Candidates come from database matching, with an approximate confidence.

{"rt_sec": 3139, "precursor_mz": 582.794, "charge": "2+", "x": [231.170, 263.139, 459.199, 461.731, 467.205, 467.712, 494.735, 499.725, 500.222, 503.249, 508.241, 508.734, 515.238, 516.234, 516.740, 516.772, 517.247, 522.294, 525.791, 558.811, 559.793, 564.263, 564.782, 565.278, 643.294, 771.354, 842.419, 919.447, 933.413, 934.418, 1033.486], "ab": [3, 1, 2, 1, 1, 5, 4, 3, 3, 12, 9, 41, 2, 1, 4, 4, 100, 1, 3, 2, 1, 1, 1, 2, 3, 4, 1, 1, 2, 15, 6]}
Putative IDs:
1. GRWDQQYVI [0.99]
Modifications: none; Share of listed intensity explained: 79%; From protein: Fanconi anemia group I protein (FANCI, Q9NVI1); Protein's organism: Homo sapiens; Measured neutral mass: 1163.573 Da; Stretches of unproven order: G1-D4
Peak annotations:
m/z 231.170: y2
m/z 522.294: y4
m/z 515.238: b4
m/z 643.294: b5
m/z 771.354: b6
m/z 934.418: b7
m/z 467.712: b7^2
m/z 1033.486: b8
m/z 517.247: b8^2
m/z 459.199: b7-NH3^2
m/z 508.241: b8-H2O^2
m/z 508.734: b8-NH3^2
m/z 263.139: int. YV

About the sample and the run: Sample from Homo sapiens. Sample details: material: CD34-enriched hematopoietic progenitor cells from mobilized blood; clinical group: benign (no hematological malignancy); extract: HLA class I peptides (W6/32 immunoaffinity); method: nano-LC-MS/MS, Orbitrap Fusion Lumos, CID, positive. Protease digestion: not performed. The experiment used CID for fragmentation.